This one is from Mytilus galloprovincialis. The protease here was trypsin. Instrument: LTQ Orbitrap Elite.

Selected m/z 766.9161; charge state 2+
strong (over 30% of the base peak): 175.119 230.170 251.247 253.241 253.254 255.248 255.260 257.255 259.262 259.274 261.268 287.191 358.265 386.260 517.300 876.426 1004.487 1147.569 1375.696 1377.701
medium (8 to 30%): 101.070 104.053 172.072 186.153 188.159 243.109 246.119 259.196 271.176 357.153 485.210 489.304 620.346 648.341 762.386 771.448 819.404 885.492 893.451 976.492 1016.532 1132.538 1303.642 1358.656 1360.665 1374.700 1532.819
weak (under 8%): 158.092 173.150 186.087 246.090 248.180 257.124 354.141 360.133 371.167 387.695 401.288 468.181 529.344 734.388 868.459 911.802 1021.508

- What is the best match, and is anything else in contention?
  {"(+229.16)-GVMMNGGQQIIR": "almost certain"}

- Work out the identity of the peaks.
  101.070 immonium Q, 104.053 immonium M, 158.092 y1-NH3, 175.119 y1, 230.170 intact tag, 243.109 GGQ internal, 259.196 a1, 271.176 y2-NH3, 287.191 b1, 357.153 NGGQ internal, 358.265 a2, 360.133 MNGG internal, 371.167 GGQQ internal, 386.260 b2, 401.288 y3, 489.304 a3, 517.300 b3, 529.344 y4, 620.346 a4, 648.341 b4, 734.388 a5, 762.386 b5, 771.448 y7, 819.404 b6, 868.459 y8-NH3, 876.426 b7, 885.492 y8, 976.492 a8, 1004.487 b8, 1016.532 y9, 1132.538 b9, 1147.569 y10, 1532.819 precursor

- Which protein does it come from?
  Uncharacterized protein (MGAL_10B016697, A0A8B6FPE6), residues 134 to 145.

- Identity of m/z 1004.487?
  Ion: b8. m/z: 1004.487. Corresponds to the first 8 residues (GVMMNGGQ), charge 1+.

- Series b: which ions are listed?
  b1, b2, b3, b4, b5, b6, b7, b8 and b9.